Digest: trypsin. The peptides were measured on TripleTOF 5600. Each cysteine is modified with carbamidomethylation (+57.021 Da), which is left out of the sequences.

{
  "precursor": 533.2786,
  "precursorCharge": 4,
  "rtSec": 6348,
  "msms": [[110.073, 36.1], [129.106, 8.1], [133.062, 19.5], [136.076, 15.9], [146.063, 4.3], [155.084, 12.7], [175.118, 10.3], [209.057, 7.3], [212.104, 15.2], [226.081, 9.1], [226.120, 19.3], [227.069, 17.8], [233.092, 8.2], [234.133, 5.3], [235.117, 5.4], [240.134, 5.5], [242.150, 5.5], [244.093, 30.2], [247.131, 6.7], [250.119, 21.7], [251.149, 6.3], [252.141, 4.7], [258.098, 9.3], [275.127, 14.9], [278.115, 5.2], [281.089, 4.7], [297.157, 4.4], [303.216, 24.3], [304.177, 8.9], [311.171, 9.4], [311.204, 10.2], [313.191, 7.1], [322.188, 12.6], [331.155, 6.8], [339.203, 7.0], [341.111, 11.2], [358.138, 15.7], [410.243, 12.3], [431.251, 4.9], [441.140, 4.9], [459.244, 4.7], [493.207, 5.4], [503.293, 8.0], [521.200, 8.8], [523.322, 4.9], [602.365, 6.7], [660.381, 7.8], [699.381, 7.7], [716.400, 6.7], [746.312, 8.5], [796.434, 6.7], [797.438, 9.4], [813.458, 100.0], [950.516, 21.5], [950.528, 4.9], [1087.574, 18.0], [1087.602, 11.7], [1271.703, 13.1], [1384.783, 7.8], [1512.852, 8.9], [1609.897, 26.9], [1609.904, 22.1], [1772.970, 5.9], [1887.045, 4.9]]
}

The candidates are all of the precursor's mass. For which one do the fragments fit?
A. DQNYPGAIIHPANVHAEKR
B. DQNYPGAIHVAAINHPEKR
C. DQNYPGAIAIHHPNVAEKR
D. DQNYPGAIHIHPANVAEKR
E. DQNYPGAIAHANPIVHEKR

Pick C, DQNYPGAIAIHHPNVAEKR. For the b and y ions, the match counts are 12 for A, 12 for B, 17 for C, 14 for D and 11 for E.

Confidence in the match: very high
Marked peaks:
ion	m/z
y1	175.118
y2	303.216
y4	503.293
y5	602.365
y6	716.400
y7	813.458
y8	950.516
y9	1087.574
y11	1271.703
y12	1384.783
y14	1512.852
y15	1609.897
y16	1772.970
b2	244.093
b3	358.138
b4	521.200
b7	746.312
y6-NH3	699.381
y7-NH3	796.434
b2-H2O	226.081
b2-NH3	227.069
b3-NH3	341.111
a4	493.207
int(PG)	155.084
int(PN)	212.104
int(PGA)	226.120
int(HP)	235.117
int(GAI)	242.150
int(HH-CO)	247.131
int(NY-CO)	250.119
int(IH)	251.149
int(HH)	275.127
int(NY)	278.115
int(PNV)	311.171
int(AIH)	322.188
int(PGAI)	339.203
int(PGAIA)	410.243
int(AIHH)	459.244
int(PGAIAI)	523.322
immonium H	110.073
immonium Y	136.076